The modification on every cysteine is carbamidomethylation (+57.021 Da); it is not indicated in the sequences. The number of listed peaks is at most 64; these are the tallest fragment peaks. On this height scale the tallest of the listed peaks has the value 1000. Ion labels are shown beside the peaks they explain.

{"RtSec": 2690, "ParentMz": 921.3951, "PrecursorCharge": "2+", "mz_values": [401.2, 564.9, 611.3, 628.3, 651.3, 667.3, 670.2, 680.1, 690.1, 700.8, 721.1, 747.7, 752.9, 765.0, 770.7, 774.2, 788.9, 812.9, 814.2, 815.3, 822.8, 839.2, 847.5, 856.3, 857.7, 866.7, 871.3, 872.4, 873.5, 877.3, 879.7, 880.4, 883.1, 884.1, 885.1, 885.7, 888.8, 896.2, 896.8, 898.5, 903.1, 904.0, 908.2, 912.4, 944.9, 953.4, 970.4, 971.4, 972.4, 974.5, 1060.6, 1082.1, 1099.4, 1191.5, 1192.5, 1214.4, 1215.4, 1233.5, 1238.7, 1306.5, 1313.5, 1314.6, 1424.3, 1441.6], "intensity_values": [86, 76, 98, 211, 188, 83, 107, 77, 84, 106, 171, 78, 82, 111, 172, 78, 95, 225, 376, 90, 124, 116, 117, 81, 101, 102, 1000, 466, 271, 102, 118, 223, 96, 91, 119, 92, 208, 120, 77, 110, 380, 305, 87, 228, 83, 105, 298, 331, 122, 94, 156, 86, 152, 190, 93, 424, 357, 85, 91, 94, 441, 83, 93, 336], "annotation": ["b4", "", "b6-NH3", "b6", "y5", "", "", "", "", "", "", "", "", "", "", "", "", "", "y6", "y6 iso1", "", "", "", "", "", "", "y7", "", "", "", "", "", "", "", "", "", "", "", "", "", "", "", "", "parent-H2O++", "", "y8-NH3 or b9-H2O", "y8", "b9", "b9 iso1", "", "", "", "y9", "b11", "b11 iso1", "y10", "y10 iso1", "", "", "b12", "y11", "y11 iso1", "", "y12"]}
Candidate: SDVVQVDEVGYDNCDK (confidence 0.99)
Theoretical neutral mass: 1840.7785 Da; Error: -1.6 ppm; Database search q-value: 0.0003; Precursor neutral mass: 1840.776 Da; Residues whose order the peaks leave open: S1-V4, N13-K16

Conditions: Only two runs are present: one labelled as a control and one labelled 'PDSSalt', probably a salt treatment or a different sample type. Digest: trypsin. Precursors were fragmented using CID. Fragment tolerance: 0.5 m/z.